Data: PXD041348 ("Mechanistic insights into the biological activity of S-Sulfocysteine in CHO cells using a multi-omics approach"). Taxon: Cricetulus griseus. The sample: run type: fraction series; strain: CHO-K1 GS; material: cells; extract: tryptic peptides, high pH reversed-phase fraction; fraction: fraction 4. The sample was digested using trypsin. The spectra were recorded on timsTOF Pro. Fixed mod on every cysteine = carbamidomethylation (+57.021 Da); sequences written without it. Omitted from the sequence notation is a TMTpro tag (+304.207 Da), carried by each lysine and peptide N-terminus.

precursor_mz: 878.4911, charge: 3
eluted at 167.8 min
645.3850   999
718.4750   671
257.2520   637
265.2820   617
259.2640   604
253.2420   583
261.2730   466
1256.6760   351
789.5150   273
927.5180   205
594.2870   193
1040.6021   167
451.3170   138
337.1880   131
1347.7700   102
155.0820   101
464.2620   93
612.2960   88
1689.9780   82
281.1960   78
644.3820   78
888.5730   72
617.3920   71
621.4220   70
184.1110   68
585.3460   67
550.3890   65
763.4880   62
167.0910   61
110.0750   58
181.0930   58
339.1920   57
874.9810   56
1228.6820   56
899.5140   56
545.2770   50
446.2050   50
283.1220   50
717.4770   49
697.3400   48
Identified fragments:
446.21	int(SMVQ)
451.32	y_1
550.39	y_2
617.39	a_4
621.42	y_3
645.39	b_4
718.48	y_4
789.52	y_5
888.57	y_6
927.52	b_8
1040.60	b_9
1228.68	a_11
1256.68	b_11
Proposed peptide: GSPVPGGALESMVQMVAPAVK
Match probability: 0.99
Calculated monoisotopic mass: 2632.4578 Da; Intensity explained: 41%; Bond coverage: 10 of 20; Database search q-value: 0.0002